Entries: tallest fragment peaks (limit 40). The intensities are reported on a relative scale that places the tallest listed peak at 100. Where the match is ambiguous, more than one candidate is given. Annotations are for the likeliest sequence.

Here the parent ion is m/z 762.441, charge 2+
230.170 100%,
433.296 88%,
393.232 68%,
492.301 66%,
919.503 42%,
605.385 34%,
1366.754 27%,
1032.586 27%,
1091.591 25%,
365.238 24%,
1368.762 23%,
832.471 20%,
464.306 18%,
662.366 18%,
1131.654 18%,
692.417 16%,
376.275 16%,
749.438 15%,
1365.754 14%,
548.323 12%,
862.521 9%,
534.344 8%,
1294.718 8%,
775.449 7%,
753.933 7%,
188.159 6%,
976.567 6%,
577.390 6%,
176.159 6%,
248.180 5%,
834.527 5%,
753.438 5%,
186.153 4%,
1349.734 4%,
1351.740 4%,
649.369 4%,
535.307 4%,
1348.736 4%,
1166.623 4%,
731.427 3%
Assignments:
* 376.275 = y1
* 433.296 = y2
* 548.323 = y3
* 662.366 = y4
* 775.449 = y5
* 832.471 = y6
* 919.503 = y7
* 1032.586 = y8
* 1131.654 = y9
* 393.232 = b1
* 492.301 = b2
* 605.385 = b3
* 692.417 = b4
* 749.438 = b5
* 862.521 = b6
* 976.567 = b7
* 1091.591 = b8
* 731.427 = b5-18
* 365.238 = a1
* 464.306 = a2
* 577.390 = a3
* 834.527 = a6
* 753.438 = precursor-18^2
* 753.933 = precursor-17^2
* 230.170 = intact tag
Leading candidate: (tmt)-YVISGLNDGK(tmt)
ID confidence: 99%
Other possibilities: none close
Matched intensity: 84%
Protein match: Uncharacterized protein (Ski8, Q9XZ19)

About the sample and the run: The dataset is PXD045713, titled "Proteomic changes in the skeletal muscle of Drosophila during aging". Taxonomy: Drosophila melanogaster. The sample: run type: fraction series; strain: w1118; material: thorax (skeletal muscle), male; mixed conditions: age 1 week and 8 weeks; fraction: 2. Digest: trypsin. Instrument = Orbitrap Fusion; fragmentation = HCD.